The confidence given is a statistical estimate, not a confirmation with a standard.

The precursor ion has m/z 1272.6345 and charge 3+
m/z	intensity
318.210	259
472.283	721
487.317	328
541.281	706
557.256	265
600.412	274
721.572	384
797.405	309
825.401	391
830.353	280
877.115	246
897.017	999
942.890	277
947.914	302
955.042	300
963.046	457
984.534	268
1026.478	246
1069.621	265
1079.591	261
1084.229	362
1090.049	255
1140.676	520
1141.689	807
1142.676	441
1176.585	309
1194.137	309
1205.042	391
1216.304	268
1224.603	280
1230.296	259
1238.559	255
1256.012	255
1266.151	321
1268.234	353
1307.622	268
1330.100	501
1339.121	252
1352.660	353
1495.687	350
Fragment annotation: 487.317 [y4] | 600.412 [y5 +L] | 1069.621 [y9] | 1140.676 [y10 +A] | 897.017 [y17 2+] | 1079.591 [y20 2+ +SFM] | 825.401 [b8]
Proposed sequence: [Carbamidomethyl]-APISNPGMSEAGNFGGNSFMPANGLTVAQNQVLNLIK (long shot)
Observed mass: 3814.882 Da

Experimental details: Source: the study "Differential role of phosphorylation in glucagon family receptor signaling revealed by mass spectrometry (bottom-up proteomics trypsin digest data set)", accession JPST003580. The sample was taken from Homo sapiens. Digestion protease: trypsin.